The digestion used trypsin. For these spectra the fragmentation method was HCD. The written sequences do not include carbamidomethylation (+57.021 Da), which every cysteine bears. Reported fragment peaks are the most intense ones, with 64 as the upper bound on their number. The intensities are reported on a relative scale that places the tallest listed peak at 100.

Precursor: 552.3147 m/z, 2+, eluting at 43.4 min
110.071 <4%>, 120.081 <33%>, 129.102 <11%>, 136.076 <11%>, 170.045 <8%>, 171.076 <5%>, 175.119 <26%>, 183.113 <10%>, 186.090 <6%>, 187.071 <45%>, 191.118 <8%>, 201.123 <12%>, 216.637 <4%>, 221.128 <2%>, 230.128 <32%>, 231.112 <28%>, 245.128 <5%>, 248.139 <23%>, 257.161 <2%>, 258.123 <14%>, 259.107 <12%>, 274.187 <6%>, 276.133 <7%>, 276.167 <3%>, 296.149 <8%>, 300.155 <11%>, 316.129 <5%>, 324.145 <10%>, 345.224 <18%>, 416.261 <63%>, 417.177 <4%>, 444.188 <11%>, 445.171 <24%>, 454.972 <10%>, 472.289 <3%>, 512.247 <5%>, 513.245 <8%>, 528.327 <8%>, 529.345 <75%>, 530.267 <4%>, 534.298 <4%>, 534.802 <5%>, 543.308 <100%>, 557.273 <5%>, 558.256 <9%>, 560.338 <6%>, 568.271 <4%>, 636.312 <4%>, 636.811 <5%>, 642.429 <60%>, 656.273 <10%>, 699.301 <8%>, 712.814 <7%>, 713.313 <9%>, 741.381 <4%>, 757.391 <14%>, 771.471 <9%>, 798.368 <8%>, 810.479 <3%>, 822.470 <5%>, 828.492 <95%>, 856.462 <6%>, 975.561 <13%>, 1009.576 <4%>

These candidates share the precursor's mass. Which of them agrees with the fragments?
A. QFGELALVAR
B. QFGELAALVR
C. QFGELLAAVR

Result: C, QFGELLAAVR. The number of matched b and y ions is 8 for A, 8 for B and 10 for C.

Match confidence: 0.99
Fragment ions:
175.119 → y1
274.187 → y2
345.224 → y3
416.261 → y4
529.345 → y5
642.429 → y6
771.471 → y7
828.492 → y8
975.561 → y9
276.133 → b2
257.161 → y2-NH3
810.479 → y8-H2O
258.123 → b2-H2O
259.107 → b2-NH3
316.129 → b3-NH3
444.188 → b4-H2O
445.171 → b4-NH3
557.273 → b5-H2O
558.256 → b5-NH3
248.139 → a2
543.308 → prec-H2O^2+
187.071 → int. GE
300.155 → int. GEL
120.081 → imm. F